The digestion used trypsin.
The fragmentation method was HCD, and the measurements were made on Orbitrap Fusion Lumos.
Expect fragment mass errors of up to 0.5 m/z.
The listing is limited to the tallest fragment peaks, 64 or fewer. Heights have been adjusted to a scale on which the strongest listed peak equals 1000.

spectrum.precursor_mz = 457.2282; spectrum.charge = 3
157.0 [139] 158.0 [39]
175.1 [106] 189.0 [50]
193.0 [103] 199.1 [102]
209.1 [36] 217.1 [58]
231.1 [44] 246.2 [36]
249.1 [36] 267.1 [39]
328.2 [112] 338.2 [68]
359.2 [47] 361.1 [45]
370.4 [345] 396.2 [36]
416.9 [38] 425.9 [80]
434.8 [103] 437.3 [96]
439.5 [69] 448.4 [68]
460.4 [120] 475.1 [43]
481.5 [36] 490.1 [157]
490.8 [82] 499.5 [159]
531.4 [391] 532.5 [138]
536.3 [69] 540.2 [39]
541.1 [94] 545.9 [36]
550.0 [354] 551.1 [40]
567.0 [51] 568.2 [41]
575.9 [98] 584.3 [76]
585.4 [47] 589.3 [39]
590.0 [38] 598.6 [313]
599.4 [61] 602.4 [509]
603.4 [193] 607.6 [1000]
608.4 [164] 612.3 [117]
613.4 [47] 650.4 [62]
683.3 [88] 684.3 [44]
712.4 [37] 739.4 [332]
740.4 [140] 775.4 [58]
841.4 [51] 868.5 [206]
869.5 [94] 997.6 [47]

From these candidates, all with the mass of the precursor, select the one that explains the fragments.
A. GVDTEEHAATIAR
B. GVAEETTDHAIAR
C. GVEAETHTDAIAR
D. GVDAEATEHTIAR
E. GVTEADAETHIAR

Option: A; peptide: GVDTEEHAATIAR. A count of matched b and y ions gives 17 for A, 7 for B, 6 for C, 9 for D and 7 for E.

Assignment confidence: very strong
Fragment matches: 607.6 [y(11)++] | 602.4 [y(6)+] | 531.4 [y(5)+] | 550.0 [y(10)++] | 370.4 [y(7)++] | 739.4 [y(7)+] | 598.6 [b(12)++] | 868.5 [y(8)+] | 603.4 [y(6)+ M+1] | 499.5 [y(9)++] | 740.4 [y(7)+ M+1] | 157.0 [b(2)+ or y(1)-H2O+] | 532.5 [y(5)+ M+1] | 460.4 [y(4)+] | 175.1 [y(1)+] | 434.8 [y(8)++] | 869.5 [y(8)+ M+1] | 584.3 [y(6)-H2O+] | 997.6 [y(9)+] | 359.2 [y(3)+] | 589.3 [b(12)-H2O++] | 246.2 [y(2)+]